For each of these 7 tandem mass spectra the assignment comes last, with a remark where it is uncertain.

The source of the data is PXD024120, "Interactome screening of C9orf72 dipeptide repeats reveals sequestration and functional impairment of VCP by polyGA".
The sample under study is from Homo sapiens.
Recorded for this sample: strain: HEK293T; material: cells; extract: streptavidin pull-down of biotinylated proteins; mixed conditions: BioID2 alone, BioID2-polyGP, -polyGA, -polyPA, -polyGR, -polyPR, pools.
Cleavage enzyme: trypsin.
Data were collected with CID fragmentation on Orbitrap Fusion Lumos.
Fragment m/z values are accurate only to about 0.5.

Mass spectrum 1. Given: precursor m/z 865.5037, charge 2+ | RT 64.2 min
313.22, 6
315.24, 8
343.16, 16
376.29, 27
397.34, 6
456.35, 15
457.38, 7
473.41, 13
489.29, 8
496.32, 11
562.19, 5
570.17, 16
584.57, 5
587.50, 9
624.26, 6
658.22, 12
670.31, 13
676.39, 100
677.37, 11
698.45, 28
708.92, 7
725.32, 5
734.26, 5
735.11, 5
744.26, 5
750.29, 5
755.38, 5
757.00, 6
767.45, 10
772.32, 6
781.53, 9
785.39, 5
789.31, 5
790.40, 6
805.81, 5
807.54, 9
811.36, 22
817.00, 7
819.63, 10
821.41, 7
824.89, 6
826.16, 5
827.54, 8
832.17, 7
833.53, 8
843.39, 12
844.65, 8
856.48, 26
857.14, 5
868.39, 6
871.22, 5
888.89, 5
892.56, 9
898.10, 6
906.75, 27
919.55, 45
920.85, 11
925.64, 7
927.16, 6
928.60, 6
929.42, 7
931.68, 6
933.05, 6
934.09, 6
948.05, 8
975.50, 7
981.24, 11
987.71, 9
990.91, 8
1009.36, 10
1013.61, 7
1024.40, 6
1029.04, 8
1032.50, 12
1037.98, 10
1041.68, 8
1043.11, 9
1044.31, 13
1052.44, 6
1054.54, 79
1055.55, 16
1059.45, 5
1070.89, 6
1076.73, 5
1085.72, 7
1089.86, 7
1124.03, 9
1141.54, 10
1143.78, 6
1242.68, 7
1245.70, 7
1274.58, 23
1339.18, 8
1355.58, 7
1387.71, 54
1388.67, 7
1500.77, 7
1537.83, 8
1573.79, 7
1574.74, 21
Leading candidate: (tmt)-ILNQLGADSLTSLR
Match confidence: 0.99
Chemical formula: C72[13C]4H133N20[15N]O24; Precursor error: -0.5 ppm; Intensity explained: 45%; Cleavages seen: 9 of 13; Protein match: Transcription factor BTF3 (BTF3, P20290); Protein positions: 150-163; Organism: Homo sapiens
Peak labels: a1 315.24, b1 343.16, b2 456.35, b3 570.17, a4 670.31, y6 676.39, y6 isotope 677.37, b4 698.45, b5 811.36, precursor-18^2+ 856.48, b6 868.39, y9 919.55, y10 1032.50, b8 1054.54, b8 isotope 1055.55, b9 1141.54, y12 1274.58, b11 1355.58, y13 1387.71, y13 isotope 1388.67, b13-18 1537.83

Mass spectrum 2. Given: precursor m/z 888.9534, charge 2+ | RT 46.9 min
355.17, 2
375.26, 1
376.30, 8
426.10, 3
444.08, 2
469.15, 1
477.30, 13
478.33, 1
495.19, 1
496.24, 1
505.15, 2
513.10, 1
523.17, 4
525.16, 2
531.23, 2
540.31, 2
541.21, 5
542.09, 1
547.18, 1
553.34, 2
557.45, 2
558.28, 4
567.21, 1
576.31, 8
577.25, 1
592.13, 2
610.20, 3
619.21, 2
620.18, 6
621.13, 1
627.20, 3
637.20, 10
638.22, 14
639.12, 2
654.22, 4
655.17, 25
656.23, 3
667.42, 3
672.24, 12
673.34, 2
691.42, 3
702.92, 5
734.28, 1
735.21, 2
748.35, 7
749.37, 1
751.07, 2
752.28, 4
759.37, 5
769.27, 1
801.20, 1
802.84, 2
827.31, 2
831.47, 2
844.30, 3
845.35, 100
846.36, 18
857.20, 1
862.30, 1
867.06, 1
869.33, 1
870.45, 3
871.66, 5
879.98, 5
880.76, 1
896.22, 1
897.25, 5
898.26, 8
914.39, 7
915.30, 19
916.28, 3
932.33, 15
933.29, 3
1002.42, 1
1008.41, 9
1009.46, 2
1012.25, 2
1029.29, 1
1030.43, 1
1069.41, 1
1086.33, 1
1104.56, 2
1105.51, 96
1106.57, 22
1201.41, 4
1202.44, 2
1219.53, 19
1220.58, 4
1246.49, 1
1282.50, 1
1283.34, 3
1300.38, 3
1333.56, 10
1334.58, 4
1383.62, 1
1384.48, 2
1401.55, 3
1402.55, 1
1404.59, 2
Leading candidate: DGSLANNPYPGDVTK(tmt)
Match confidence: 0.99
Chemical formula: C74[13C]4H122N19[15N]O27; Precursor error: +1.7 ppm; Intensity explained: 79%; Cleavages seen: 14 of 14; Protein match: Ubiquitin-associated protein 2 (UBAP2, Q5T6F2); Protein positions: 854-868; Organism: Homo sapiens
Peak labels: y1 376.30, b5-18 426.10, b5 444.08, y2 477.30, y2 isotope 478.33, b6-17 541.21, b6-17 isotope 542.09, y8^2+ 553.34, y3 576.31, y3 isotope 577.25, y9^2+ 610.20, b7-18 654.22, b7-17 655.17, b7-17 isotope 656.23, y10^2+ 667.42, b7 672.24, y4 691.42, y11^2+ 702.92, y5 748.35, y5 isotope 749.37, b8-17 752.28, y12^2+ 759.37, y13^2+ 802.84, y6-18 827.31, y14^2+ 831.47, y6 845.35, y6 isotope 846.36, precursor-18^2+ 879.98, b9-18 914.39, b9-17 915.30, b9-17 isotope 916.28, b9 932.33, b9 isotope 933.29, y7 1008.41, y7 isotope 1009.46, y8 1105.51, y8 isotope 1106.57, b12 1201.41, b12 isotope 1202.44, y9 1219.53, y9 isotope 1220.58, b13 1300.38, y10 1333.56, y10 isotope 1334.58, b14 1401.55, b14 isotope 1402.55

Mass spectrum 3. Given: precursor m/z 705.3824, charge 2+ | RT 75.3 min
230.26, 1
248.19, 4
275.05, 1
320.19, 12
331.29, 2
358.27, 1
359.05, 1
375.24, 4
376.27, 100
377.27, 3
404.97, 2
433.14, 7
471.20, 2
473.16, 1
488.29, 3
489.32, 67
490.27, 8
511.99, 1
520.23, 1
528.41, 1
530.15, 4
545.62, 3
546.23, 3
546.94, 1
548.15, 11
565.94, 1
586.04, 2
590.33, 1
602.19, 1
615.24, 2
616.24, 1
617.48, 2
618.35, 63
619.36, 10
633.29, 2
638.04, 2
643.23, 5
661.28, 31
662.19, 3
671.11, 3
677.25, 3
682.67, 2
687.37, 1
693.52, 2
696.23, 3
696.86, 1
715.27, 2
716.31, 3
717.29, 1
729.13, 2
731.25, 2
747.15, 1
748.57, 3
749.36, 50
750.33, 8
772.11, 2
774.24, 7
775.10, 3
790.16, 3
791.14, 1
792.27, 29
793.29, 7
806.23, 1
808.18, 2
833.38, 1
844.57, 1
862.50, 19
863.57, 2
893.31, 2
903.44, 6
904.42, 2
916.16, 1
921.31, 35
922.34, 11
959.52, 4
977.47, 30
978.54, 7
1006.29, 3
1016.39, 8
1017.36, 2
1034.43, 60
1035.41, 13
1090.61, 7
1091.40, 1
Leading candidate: DGFIDLMELK(tmt)
Match confidence: 0.99
Chemical formula: C61[13C]4H105N12[15N]O19S; Precursor error: +2.0 ppm; Intensity explained: 87%; Cleavages seen: 7 of 9
Peak labels: b3 320.19, y1 376.27, y1 isotope 377.27, b4 433.14, y2 489.32, y2 isotope 490.27, b5-18 530.15, b5 548.15, y3 618.35, y3 isotope 619.36, a6 633.29, b6-18 643.23, b6 661.28, b6 isotope 662.19, y4 749.36, y4 isotope 750.33, b7-18 774.24, b7-18 isotope 775.10, b7 792.27, b7 isotope 793.29, y5 862.50, y5 isotope 863.57, b8-18 903.44, b8-18 isotope 904.42, b8 921.31, b8 isotope 922.34, y6-18 959.52, y6 977.47, y6 isotope 978.54, b9-18 1016.39, b9-18 isotope 1017.36, b9 1034.43, b9 isotope 1035.41, y7 1090.61

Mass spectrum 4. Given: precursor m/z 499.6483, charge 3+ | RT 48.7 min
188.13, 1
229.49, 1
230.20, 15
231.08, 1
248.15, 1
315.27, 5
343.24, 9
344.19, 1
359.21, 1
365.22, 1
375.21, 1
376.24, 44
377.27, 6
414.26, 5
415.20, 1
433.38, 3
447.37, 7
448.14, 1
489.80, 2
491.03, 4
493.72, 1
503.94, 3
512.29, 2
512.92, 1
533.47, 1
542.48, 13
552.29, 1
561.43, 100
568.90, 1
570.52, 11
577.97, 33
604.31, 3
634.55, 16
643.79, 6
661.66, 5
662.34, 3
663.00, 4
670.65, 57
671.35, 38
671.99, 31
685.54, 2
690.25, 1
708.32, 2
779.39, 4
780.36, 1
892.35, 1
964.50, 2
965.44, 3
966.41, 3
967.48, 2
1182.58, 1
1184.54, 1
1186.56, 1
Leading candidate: K(tmt)HERIIDK(tmt)
Match confidence: 0.65
Runners-up: (tmt)-KHERIIDK(tmt) - 0.20; anything else - 0.15
Too few site-determining ions to place the modification firmly.
Protein match: Nucleolar complex protein 3 homolog (NOC3L, Q8WTT2); Protein positions: 126-133; Organism: Homo sapiens
Peak labels (top candidate): y1 376.24, y1 isotope 377.27, b5^2+ 447.37, b6^2+ 503.94, b7^2+ 561.43, y7^2+ 570.52, y3 604.31

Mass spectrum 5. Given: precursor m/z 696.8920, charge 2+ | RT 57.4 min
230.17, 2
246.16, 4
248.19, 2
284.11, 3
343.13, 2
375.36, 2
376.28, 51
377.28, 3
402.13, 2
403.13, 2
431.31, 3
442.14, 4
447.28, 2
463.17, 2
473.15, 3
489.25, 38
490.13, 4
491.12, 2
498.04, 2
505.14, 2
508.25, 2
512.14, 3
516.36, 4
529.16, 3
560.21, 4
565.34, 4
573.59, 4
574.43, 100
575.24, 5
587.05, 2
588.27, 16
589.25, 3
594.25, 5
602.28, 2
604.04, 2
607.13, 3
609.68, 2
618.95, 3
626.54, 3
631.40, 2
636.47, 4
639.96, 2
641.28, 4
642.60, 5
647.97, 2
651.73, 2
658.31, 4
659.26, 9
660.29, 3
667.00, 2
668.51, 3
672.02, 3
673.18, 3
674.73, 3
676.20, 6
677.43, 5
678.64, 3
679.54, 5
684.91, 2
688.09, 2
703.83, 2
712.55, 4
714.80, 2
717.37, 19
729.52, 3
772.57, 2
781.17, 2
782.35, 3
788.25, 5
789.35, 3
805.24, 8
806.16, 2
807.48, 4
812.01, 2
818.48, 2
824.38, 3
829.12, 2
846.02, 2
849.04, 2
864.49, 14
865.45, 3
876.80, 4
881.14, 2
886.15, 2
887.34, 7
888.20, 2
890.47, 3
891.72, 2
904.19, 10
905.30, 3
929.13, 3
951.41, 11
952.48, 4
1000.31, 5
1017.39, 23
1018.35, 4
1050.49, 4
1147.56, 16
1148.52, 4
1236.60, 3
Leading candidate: NMPVSFEVIK(tmt)
Match confidence: 0.99
Chemical formula: C61[13C]4H106N13[15N]O17S; Precursor error: +0.6 ppm; Intensity explained: 67%; Cleavages seen: 8 of 9; Protein match: Double-stranded RNA-binding protein Staufen homolog 2 (STAU2, Q9NUL3); Protein positions: 220-229; Organism: Homo sapiens
Peak labels: y1 376.28, y1 isotope 377.28, b4 442.14, y2 489.25, y2 isotope 490.13, b5-17 512.14, b5 529.16, y8^2+ 574.43, y3 588.27, y3 isotope 589.25, b6-17 659.26, b6-17 isotope 660.29, b6 676.20, y4 717.37, b7-17 788.25, b7-17 isotope 789.35, b7 805.24, b7 isotope 806.16, y5 864.49, y5 isotope 865.45, b8-17 887.34, b8-17 isotope 888.20, b8 904.19, b8 isotope 905.30, y6 951.41, y6 isotope 952.48, b9-17 1000.31, b9 1017.39, b9 isotope 1018.35, y7 1050.49, y8 1147.56, y8 isotope 1148.52

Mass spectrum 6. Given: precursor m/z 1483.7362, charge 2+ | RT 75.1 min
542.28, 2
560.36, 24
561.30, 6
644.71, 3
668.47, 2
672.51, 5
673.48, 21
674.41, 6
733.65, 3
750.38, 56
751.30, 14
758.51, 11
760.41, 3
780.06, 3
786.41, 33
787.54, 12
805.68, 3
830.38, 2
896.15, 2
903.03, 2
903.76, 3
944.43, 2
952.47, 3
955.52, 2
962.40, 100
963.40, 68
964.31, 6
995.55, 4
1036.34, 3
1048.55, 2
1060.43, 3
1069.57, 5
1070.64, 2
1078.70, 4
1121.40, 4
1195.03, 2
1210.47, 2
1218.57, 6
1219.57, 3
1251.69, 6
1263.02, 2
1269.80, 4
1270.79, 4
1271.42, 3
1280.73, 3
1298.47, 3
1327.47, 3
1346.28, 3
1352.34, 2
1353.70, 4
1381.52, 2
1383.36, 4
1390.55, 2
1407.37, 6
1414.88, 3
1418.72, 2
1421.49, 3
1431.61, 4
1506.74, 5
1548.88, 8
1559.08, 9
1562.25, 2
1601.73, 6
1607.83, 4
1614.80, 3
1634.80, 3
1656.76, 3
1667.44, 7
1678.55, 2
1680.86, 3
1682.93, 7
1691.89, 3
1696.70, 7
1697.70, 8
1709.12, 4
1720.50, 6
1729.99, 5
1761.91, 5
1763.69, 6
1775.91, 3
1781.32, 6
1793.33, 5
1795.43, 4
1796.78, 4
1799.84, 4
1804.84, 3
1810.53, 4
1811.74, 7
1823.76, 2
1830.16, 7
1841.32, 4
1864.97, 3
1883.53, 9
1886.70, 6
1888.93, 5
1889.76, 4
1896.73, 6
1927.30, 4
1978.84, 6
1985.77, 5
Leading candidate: (tmt)-ASGDLIPWTVSEQFQDPDFGGLSGGR at M+1
Match confidence: 0.90
Chemical formula: C129[13C]4H198N33[15N]O43; Intensity explained: 56%; Cleavages seen: 8 of 25; Protein match: RNA cytidine acetyltransferase (NAT10, Q9H0A0); Protein positions: 600-625; Organism: Homo sapiens
Peak labels: b4-18 542.28, b4 560.36, b4 isotope 561.30, b5 673.48, b5 isotope 674.41, y8 750.38, y8 isotope 751.30, a6 758.51, b6 786.41, b6 isotope 787.54, y10-18 944.43, y10 962.40, y10 isotope 963.40, y11-17 1060.43, b8 1069.57, b8 isotope 1070.64, b10-18 1251.69, b10 1269.80, y16 1696.70, y16 isotope 1697.70, b15 1888.93, b15 isotope 1889.76

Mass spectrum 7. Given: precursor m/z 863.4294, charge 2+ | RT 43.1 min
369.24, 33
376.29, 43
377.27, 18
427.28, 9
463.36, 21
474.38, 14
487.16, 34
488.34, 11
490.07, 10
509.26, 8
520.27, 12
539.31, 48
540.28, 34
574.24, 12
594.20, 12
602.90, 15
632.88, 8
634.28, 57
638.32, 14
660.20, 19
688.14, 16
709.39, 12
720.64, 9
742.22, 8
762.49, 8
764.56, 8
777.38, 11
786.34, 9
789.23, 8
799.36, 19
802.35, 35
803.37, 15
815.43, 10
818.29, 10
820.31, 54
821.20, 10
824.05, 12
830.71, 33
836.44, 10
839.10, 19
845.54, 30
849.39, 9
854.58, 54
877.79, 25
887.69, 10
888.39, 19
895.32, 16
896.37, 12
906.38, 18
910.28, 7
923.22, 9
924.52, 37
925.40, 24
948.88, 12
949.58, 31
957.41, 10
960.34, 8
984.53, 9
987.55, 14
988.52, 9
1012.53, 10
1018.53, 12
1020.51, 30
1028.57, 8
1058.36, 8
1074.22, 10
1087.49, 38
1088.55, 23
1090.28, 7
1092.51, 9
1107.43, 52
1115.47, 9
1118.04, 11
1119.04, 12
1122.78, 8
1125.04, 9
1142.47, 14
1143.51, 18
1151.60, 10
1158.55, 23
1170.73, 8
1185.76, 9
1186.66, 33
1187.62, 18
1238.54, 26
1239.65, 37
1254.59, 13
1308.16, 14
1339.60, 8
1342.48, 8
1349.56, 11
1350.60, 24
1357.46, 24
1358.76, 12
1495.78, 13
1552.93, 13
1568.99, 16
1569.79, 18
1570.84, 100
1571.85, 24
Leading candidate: VSVGEFSAEGEGNSK(tmt)
Match confidence: 0.99
Chemical formula: C70[13C]4H117N18[15N]O28; Precursor error: +1.3 ppm; Intensity explained: 24%; Cleavages seen: 8 of 14; Protein match: Double-stranded RNA-binding protein Staufen homolog 2 (STAU2, Q9NUL3); Protein positions: 243-257; Organism: Homo sapiens
Peak labels: y1 376.29, y2 463.36, y4 634.28, b8 777.38, y6 820.31, y6 isotope 821.20, precursor-18^2+ 854.58, b9-18 888.39, b9 906.38, y7 949.58, y8 1020.51, b11 1092.51, y9 1107.43, y10 1254.59, b14 1350.60